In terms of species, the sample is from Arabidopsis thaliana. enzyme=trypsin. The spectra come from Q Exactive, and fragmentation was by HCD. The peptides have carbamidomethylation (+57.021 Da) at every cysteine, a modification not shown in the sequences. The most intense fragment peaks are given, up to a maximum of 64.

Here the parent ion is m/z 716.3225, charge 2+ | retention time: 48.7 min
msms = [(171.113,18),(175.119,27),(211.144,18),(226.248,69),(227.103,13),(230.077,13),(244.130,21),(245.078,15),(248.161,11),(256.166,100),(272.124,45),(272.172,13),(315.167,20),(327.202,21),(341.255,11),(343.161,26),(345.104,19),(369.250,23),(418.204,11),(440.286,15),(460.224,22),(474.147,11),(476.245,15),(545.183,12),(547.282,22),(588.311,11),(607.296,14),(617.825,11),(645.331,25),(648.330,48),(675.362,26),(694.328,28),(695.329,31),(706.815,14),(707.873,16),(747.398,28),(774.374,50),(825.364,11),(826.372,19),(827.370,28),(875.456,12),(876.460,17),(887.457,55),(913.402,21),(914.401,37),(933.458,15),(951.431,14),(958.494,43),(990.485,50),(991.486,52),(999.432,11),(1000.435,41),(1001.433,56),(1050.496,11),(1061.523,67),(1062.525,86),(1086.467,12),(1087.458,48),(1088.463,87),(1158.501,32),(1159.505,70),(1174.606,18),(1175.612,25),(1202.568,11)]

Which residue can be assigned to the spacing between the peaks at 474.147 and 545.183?
Taking the difference yields 71.036, in agreement with alanine (A), residue mass 71.037.

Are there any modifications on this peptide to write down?
Nope.

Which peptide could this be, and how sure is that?
DNDEALENLQDR
Posterior probability: 0.99

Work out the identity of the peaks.
y7 = 887.457 | y6 = 774.374 | y8 = 958.494 | y1 = 175.119 | y5 = 645.331 | b3 = 345.104 | b2 = 230.077 | b5 = 545.183 | y10 = 1202.568 | b4 = 474.147 | y3 = 418.204

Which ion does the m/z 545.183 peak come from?
Ion: b5. m/z: 545.183. Corresponds to the first 5 residues (DNDEA), charge 1+.

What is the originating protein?
Bet1-like SNARE 1-2 (BET12, Q94CG2), residues 38 to 49 (other genes whose proteins hold it: 3).